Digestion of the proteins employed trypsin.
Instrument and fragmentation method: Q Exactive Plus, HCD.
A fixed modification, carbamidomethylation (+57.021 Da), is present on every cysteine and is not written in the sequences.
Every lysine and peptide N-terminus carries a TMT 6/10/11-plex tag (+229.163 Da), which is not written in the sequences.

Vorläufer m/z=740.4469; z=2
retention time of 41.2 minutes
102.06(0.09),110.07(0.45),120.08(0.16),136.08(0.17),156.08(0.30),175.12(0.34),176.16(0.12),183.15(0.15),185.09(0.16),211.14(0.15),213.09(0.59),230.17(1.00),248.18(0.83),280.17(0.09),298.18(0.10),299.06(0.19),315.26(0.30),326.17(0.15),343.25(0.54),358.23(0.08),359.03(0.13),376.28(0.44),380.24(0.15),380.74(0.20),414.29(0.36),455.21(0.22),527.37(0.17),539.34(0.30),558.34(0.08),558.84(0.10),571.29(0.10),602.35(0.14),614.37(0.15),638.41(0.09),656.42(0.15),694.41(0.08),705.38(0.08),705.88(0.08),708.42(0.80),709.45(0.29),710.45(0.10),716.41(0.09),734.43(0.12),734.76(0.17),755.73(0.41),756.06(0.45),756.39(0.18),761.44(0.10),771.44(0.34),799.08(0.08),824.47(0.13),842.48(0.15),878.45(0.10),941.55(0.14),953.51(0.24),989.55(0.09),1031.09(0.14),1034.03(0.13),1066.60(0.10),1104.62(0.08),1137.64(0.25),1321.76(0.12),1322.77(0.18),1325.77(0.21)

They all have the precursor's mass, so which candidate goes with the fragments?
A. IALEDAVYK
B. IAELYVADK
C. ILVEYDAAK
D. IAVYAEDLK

Candidate A.

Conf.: 0.99
Matched peaks:
mz,ion
376.28,y1
539.34,y2
638.41,y3
709.45,y4
824.47,y5
953.51,y6
1066.60,y7
1137.64,y8
343.25,b1
414.29,b2
527.37,b3
656.42,b4
771.44,b5
842.48,b6
941.55,b7
1104.62,b8
315.26,a1
102.06,imm. E
136.08,imm. Y
230.17,cleaved tag